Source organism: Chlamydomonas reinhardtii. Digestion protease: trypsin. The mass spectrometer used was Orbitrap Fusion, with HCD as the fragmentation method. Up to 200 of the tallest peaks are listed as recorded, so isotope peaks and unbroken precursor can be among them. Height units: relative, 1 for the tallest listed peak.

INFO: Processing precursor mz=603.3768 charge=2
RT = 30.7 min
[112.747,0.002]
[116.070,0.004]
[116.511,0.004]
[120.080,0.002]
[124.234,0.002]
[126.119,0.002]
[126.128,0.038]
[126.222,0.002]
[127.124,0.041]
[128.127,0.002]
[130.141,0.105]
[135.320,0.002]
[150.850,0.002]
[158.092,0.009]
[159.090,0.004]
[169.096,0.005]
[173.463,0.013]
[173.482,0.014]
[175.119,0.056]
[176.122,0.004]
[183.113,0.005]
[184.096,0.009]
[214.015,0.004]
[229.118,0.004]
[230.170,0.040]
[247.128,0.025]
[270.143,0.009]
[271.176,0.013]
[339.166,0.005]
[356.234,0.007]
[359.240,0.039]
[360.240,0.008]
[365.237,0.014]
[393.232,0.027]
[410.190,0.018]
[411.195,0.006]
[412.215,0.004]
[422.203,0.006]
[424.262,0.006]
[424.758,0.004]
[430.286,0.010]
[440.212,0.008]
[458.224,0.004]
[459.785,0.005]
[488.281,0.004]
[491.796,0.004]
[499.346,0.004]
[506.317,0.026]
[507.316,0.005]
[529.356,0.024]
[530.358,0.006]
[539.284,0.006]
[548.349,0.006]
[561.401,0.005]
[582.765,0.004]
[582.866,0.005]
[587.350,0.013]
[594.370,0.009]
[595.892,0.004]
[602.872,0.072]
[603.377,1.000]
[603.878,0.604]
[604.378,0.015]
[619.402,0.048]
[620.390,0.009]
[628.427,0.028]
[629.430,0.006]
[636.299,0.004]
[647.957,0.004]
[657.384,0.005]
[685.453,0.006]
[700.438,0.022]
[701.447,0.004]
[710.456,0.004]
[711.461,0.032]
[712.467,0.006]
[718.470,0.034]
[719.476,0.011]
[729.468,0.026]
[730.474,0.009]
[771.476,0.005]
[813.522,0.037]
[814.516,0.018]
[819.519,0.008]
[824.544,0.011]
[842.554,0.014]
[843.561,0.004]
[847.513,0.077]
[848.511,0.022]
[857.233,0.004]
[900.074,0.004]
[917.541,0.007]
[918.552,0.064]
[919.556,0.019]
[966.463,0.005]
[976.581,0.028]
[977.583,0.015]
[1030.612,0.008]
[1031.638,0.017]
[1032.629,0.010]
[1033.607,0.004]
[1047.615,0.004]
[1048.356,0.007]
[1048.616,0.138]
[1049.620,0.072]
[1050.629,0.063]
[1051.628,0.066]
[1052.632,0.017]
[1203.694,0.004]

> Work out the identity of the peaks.
175.119 y1 | 359.240 y3 | 488.281 y4 | 587.350 y5 | 700.438 y6 | 813.522 y7 | 393.232 b1 | 506.317 b2 | 619.402 b3 | 718.470 b4 | 847.513 b5 | 918.552 b6 | 1031.638 b7 | 158.092 y1-NH3 | 271.176 y2-NH3 | 365.237 a1 | 819.519 a5 | 594.370 parent-H2O^2 | 603.377 parent^2 | 229.118 int VE | 230.170 cleaved tag | 126.119 tag reporter | 126.128 tag reporter | 127.124 tag reporter | 128.127 tag reporter | 130.141 tag reporter | 176.122 y1 iso1 | 360.240 y3 iso1 | 507.316 b2 iso1 | 603.878 parent^2 iso1 | 604.378 parent^2 iso2 | 701.447 y6 iso1 | 719.476 b4 iso1 | 848.511 b5 iso1 | 919.556 b6 iso1

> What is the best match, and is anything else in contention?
{"[+229.1629]-YLIVEALR": "almost certain"}

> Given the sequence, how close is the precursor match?
Since the calculated m/z is 603.3764, the error works out to +0.7 ppm.

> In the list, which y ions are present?
y1, y3, y4, y5, y6 and y7.

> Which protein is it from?
Plasma membrane ATPase (CHLRE_03g165050v5, A0A2K3DWP2), residues 632 to 639; it is shared, with other genes numbering 2.

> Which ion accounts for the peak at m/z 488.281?
m/z 488.281 = y4; the last 4 residues (EALR), charge 1+.